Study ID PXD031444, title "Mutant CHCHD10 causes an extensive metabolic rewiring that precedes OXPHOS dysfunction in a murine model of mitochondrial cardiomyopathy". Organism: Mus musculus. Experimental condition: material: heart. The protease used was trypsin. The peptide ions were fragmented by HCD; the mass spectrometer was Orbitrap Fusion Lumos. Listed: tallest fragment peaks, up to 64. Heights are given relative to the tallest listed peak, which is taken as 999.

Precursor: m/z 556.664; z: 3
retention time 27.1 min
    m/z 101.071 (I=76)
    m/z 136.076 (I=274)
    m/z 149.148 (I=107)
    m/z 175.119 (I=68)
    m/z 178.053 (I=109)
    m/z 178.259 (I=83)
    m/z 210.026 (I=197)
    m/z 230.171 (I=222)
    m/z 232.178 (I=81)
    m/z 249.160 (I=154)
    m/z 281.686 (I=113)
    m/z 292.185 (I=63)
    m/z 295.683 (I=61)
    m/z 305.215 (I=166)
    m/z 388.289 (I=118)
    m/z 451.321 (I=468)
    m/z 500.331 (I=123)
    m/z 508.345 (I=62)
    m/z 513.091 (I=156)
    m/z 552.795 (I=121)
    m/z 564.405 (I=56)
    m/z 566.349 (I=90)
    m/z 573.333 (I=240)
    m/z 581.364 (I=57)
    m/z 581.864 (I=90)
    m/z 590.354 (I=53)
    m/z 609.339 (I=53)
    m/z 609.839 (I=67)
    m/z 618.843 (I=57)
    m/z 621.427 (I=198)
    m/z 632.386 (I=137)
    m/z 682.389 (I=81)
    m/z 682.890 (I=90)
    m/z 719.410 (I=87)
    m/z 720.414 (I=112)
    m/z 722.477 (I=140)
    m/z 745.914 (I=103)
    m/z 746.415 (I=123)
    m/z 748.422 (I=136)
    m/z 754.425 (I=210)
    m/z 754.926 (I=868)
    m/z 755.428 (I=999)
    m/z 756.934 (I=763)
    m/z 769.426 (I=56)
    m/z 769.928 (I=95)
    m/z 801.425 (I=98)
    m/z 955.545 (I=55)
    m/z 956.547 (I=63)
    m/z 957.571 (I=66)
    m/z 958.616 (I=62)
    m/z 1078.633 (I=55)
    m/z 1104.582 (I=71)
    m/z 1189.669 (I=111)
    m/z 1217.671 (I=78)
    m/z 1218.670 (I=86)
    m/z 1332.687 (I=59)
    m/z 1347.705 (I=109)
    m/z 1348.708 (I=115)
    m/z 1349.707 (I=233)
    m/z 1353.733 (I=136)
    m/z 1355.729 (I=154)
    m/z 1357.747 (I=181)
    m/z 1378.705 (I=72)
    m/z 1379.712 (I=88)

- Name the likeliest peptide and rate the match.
  #1 [TMTpro]-REPMQTGIK[TMTpro] [secure]

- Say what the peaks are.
  imm(Q) 101.071, b2++ 295.683, tag ion 305.215, y1+ 451.321, b7++ 552.795, y2+ 564.405, b2-NH3+ 573.333, b2+ 590.354, b8++ 609.339, b8++ 13C 609.839, y3+ 621.427, y4+ 722.477, b4-NH3+ 801.425, y7+ 1078.633, b7+ 1104.582, y8-H2O+ 1189.669, b8+ 1217.671, b8+ 13C 1218.670

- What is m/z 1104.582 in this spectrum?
  Peak at m/z 1104.582, assigned b7+: the first 7 residues (REPMQTG), charge 1+.

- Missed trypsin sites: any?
  1, namely after R1.

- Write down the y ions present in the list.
  y1, y2, y3, y4 and y7.

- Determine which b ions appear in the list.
  b2, b7 and b8.